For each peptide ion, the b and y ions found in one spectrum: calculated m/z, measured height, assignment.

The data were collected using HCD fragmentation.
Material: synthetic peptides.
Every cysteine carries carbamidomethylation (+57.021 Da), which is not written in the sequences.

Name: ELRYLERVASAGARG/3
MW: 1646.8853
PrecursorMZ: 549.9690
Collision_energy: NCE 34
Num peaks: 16
243.13 11 b(2)
360.20 22 y(4)
399.24 19 b(3)
422.74 40 y(9)^2+
431.24 24 y(5)
480.77 49 b(7)^2+
487.26 28 y(10)^2+
518.27 59 y(6)
543.80 54 y(11)^2+
589.31 66 y(7)
625.34 100 y(12)^2+
673.36 47 b(12)^2+
675.38 11 b(5)
688.37 46 y(8)
708.88 29 b(13)^2+
804.43 18 b(6)

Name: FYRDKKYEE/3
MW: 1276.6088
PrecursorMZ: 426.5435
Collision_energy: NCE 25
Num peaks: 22
148.06 24 y(1)
234.12 1 b(3)^2+
277.10 1 y(2)
291.64 2 b(4)^2+
311.14 1 b(2)
348.68 10 y(5)^2+
355.68 2 b(5)^2+
406.20 1 y(6)^2+
419.73 5 b(6)^2+
440.17 1 y(3)
467.24 1 b(3)
484.25 13 y(7)^2+
501.26 9 b(7)^2+
565.78 100 y(8)^2+
565.79 100 b(8)^2+
568.26 4 y(4)
582.27 13 b(4)
696.36 1 y(5)
710.36 2 b(5)
811.38 1 y(6)
838.46 1 b(6)
967.48 1 y(7)

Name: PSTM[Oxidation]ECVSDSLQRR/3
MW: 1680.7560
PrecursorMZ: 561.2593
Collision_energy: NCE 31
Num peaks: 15
175.12 6 y(1)
185.09 19 b(2)
286.14 4 b(3)
330.20 34 y(5)^2+
431.23 3 y(7)^2+
480.76 2 y(8)^2+
560.78 90 y(9)^2+
562.22 3 b(5)
625.30 26 y(10)^2+
659.39 10 y(5)
698.82 24 y(11)^2+
749.34 55 y(12)^2+
754.33 11 b(13)^2+
792.86 100 y(13)^2+
1023.38 3 b(9)

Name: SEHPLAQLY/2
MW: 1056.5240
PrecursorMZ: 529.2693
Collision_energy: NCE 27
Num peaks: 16
182.08 62 y(1)
217.08 1 b(2)
295.17 27 y(2)
318.16 2 b(6)^2+
354.14 8 b(3)
382.19 24 b(7)^2+
423.22 1 y(3)
438.73 13 b(8)^2+
451.19 1 b(4)
494.26 1 y(4)
564.28 6 b(5)
635.31 17 b(6)
704.40 1 y(6)
763.37 100 b(7)
841.46 1 y(7)
876.46 60 b(8)

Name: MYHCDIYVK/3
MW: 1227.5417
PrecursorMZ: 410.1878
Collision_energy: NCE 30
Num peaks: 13
147.11 100 y(1)
246.18 44 y(2)
354.12 5 b(5)^2+
409.24 59 y(3)
432.17 14 b(3)
467.73 93 y(7)^2+
522.33 18 y(4)
549.26 42 y(8)^2+
637.36 18 y(5)
707.23 30 b(5)
797.39 69 y(6)
820.31 10 b(6)
934.45 9 y(7)

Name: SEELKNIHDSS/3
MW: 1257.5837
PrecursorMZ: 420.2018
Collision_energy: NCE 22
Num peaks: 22
106.05 9 y(1)
193.08 6 y(2)
217.08 43 b(2)
294.16 1 b(5)^2+
308.11 2 y(3)
336.65 1 y(6)^2+
346.12 8 b(3)
400.70 7 y(7)^2+
445.17 8 y(4)
457.24 21 y(8)^2+
459.21 2 b(4)
476.25 2 b(8)^2+
521.76 100 y(9)^2+
533.76 16 b(9)^2+
558.25 3 y(5)
577.28 40 b(10)^2+
586.28 35 y(10)^2+
672.29 8 y(6)
701.35 1 b(6)
800.39 5 y(7)
814.43 2 b(7)
913.47 1 y(8)

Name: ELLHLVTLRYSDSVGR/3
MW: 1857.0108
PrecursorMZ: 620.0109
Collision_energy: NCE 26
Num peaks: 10
243.13 32 b(2)
418.24 25 y(4)
493.28 9 b(4)
526.78 6 y(9)^2+
626.84 81 y(11)^2+
683.38 100 y(12)^2+
720.90 9 b(12)^2+
751.91 88 y(13)^2+
764.41 19 b(13)^2+
808.45 41 y(14)^2+

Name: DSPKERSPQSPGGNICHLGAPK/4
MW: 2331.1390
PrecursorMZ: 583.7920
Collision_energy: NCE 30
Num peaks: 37
147.11 15 y(1)
203.07 14 b(2)
244.17 59 y(2)
300.12 3 b(3)
311.69 20 y(6)^2+
315.20 5 y(3)
357.18 5 b(6)^2+
372.22 32 y(4)
391.70 14 y(7)^2+
407.55 13 y(12)^3+
448.24 10 y(8)^2+
485.31 30 y(5)
505.27 6 y(9)^2+
533.78 100 y(10)^2+
556.77 13 b(10)^2+
562.29 8 y(11)^2+
592.64 4 y(17)^3+
610.81 55 y(12)^2+
616.62 23 b(17)^3+
622.37 49 y(6)
633.81 4 b(12)^2+
635.65 21 y(18)^3+
654.31 33 b(18)^3+
654.33 33 y(13)^2+
662.32 21 b(13)^2+
673.32 41 b(19)^3+
678.35 30 y(19)^3+
697.00 67 b(20)^3+
710.70 35 y(20)^3+
718.36 5 y(14)^2+
719.34 83 b(14)^2+
766.89 5 y(15)^2+
775.88 23 b(15)^2+
782.40 44 y(7)
810.40 8 y(16)^2+
855.90 11 b(16)^2+
924.43 6 b(17)^2+

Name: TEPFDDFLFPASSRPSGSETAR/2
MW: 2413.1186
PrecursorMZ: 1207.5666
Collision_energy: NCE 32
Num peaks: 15
175.12 20 y(1)
231.10 3 b(2)
347.20 12 y(3)
651.82 9 y(13)^2+
725.36 6 y(14)^2+
781.90 6 y(15)^2+
804.38 14 y(8)
855.43 100 y(16)^2+
912.95 63 y(17)^2+
960.49 3 y(9)
965.43 7 b(8)
970.46 5 y(18)^2+
1092.52 53 y(20)^2+
1302.64 4 y(13)
1610.75 4 b(14)

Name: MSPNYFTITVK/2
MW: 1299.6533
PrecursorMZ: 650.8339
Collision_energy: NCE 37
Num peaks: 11
147.11 100 y(1)
219.08 25 b(2)
246.18 29 y(2)
347.23 66 y(3)
460.31 25 y(4)
541.80 11 y(9)^2+
561.36 51 y(5)
708.43 38 y(6)
871.49 54 y(7)
985.54 47 y(8)
1082.59 17 y(9)